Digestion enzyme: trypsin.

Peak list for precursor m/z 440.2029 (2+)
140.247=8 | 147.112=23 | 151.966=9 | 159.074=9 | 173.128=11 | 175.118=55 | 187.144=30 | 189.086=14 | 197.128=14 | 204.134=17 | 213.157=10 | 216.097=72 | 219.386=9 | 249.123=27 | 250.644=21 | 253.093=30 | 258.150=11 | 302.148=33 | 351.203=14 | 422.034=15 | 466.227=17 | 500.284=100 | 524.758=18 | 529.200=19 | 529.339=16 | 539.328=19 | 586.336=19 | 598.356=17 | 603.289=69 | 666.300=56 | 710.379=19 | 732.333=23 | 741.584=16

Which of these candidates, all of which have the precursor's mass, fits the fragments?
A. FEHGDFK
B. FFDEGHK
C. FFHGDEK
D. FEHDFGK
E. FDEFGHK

The answer is D. Matched b and y ions: 5 for A, 2 for B, 2 for C, 8 for D and 2 for E.

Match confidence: 0.99
Peak assignments:
- 147.112: y1
- 204.134: y2
- 249.123: a2
- 302.148: y5++
- 351.203: y3
- 466.227: y4
- 529.200: b4
- 603.289: y5
- 732.333: y6